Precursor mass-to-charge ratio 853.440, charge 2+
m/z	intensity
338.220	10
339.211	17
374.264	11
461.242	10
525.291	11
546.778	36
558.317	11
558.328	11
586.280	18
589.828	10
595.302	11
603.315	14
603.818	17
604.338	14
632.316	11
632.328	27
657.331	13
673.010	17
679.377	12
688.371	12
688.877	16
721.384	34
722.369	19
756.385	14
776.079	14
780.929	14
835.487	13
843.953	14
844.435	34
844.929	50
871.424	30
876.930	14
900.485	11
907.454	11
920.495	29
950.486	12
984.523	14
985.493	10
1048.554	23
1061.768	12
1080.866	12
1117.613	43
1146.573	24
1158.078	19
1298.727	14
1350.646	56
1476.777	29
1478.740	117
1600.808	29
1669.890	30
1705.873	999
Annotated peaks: 722.369 (y6), 950.486 (y8), 1350.646 (y12), 1478.740 (y13), 586.280 (b5), 657.331 (b6), 756.385 (b7), 871.424 (b8), 338.220 (b3-H2O), 844.435 (p-H2O^2), 844.929 (p-NH3^2), 1705.873 (p)
What it could be:
1. NLKN[+0.9840]DAVDIYPSQ[+0.9840]VK 0.95
Chemical formula: C75H120N18O27; Theoretical neutral mass: 1704.8570 Da; Matched intensity: 67%; Protein: T9SS C-terminal target domain-containing protein (D1632_17685, A0A3M7L5X6); Organism: Chryseobacterium nematophagum; Residues the ladder does not order: N1-L2, N4-D5, Y10-K15

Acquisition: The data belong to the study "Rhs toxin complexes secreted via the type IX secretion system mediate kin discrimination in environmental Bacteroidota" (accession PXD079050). The sample analysed here came from Chryseobacterium nematophagum. Digestion of the proteins employed trypsin. Instrument | timsTOF HT.